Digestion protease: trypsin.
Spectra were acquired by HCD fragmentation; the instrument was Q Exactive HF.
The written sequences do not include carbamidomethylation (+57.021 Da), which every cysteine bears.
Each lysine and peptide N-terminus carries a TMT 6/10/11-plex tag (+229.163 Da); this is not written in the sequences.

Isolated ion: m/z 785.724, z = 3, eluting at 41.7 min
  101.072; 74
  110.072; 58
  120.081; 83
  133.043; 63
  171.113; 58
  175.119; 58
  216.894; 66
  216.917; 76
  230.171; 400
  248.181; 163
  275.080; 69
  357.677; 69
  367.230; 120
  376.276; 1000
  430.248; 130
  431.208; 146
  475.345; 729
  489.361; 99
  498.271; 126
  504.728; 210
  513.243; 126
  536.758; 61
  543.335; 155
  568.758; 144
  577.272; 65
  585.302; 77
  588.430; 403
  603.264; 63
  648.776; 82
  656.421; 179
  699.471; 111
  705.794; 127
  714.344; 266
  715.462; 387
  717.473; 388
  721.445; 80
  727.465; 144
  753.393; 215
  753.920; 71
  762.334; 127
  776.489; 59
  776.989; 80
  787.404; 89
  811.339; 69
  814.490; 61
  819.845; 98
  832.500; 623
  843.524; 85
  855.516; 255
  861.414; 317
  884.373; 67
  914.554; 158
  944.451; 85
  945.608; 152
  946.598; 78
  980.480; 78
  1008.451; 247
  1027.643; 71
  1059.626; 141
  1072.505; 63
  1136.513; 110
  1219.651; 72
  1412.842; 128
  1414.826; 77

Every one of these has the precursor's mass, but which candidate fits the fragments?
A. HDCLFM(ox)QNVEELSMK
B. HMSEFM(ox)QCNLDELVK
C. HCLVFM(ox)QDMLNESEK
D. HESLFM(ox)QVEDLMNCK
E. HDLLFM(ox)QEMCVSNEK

Best fit: B
Tally of matched b and y ions: 2 for A, 23 for B, 2 for C, 2 for D and 2 for E.

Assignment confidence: 0.99
Marked peaks:
  101.072 immonium Q
  110.072 immonium H
  120.081 immonium F
  133.043 immonium C(cam)
  230.171 tag ion
  275.080 int(CN)
  357.677 b4++
  367.230 b1+
  376.276 y1+
  431.208 b5++
  475.345 y2+
  498.271 b2+
  504.728 b6++
  568.758 b7++
  585.302 b3+
  588.430 y3+
  648.776 b8++
  705.794 b9++
  714.344 b4+
  717.473 y4+
  762.334 b10++
  811.339 b11-NH3++
  814.490 y5-H2O+
  819.845 b11++
  832.500 y5+
  861.414 b5+
  884.373 b12++
  944.451 b6-CH4SO+
  1008.451 b6+
  1059.626 y7+
  1072.505 b7-CH4SO+
  1136.513 b7+
  1219.651 y8+
Looks chimeric with: AELIAQPELK (2+), giving b2+ 430.248, y2+ 489.361, b3+ 543.335, b4+ 656.421, y4+ 715.462, b6+ 855.516, y6+ 914.554, y7+ 1027.643